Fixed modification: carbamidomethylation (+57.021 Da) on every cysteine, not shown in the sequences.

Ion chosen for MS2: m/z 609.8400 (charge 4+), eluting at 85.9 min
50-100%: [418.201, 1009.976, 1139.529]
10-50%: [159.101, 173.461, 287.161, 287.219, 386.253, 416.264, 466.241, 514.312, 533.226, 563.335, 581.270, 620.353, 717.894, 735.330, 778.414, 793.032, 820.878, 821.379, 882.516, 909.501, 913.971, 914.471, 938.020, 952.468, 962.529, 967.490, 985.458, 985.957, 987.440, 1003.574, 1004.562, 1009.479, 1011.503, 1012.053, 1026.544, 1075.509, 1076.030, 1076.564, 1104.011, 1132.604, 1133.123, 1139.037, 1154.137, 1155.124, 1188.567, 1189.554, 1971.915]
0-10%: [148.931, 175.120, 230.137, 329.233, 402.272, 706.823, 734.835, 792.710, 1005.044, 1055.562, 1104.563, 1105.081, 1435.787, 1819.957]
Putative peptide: RLEFGKPASEPASPALPSAQGVVK
Assignment confidence: 0.90
Competing matches: none in contention
Calculated mass: 2435.3173 Da | Precursor error: +5.6 ppm | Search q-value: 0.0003 | Neutral mass: 2435.331 Da
Annotated peaks: c2 (287.219); z3 (329.233); z4 (386.253); y4 (402.272); c3 (416.264); z5 (514.312); c4 (563.335); c5 (620.353); z15 2+ (717.894); c15 2+ (778.414); z9 (882.516); z19 2+ (909.501); z20 2+ (938.020); c19 2+ (962.529); c9 (1003.574); c20 2+ (1026.544); c10 (1132.604); c23 2+ (1154.137); z15+H (1435.787)

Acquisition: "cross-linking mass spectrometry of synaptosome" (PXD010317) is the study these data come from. The biological material was derived from Mus musculus. Sample details: run type: fraction series; strain: C57BL/6; material: cerebellum; extract: synaptosome fraction; treatment: DSSO cross-linking; fraction: SCX fraction 19. Digestion was done with trypsin. Spectra from LTQ Orbitrap Elite, fragmentation method ETD.